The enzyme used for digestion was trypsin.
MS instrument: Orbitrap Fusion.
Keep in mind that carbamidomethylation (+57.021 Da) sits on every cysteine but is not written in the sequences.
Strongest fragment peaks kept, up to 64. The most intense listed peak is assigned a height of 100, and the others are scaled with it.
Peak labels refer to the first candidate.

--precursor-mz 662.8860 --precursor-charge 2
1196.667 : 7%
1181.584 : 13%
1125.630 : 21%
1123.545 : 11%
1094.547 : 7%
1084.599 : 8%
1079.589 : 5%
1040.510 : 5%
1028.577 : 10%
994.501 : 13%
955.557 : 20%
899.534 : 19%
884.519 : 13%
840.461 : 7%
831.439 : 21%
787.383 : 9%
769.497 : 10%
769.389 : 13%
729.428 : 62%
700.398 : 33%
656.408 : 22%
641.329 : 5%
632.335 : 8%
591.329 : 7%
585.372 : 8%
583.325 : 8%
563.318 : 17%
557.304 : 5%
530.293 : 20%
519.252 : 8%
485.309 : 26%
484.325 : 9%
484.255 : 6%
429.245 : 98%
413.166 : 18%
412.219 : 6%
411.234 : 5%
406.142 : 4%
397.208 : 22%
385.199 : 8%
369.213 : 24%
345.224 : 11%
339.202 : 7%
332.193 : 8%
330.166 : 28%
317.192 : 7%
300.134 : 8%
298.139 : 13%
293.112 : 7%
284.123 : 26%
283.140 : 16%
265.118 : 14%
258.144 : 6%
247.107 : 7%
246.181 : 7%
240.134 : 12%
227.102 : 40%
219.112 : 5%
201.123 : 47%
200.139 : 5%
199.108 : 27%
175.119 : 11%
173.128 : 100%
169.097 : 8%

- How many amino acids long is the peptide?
  13 residues.

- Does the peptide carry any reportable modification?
  No reportable modification.

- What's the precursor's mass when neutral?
  The neutral mass is 1323.757 Da, from (m/z − 1.00728) × 2.

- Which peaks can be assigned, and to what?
  b2 200.139 | y2 246.181 | b8-NH3++ 412.219 | y5 485.309 | y11++ 563.318 | y7 729.428 | b8 840.461 | y9 899.534 | y10 1028.577 | b11 1079.589 | y11 1125.630 | y12 1196.667

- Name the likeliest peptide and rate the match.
  #1 KAPEGLPFPAAVK	0.99
Probable second peptide in the scan: SIEYMGLTPGQK, charge 2, m/z 662.33; its peaks: b2 201.123 | b3 330.166 | y3 332.193 | y4 429.245 | y5 530.293 | y7 700.398 | y8 831.439 | y9 994.501 | y10 1123.545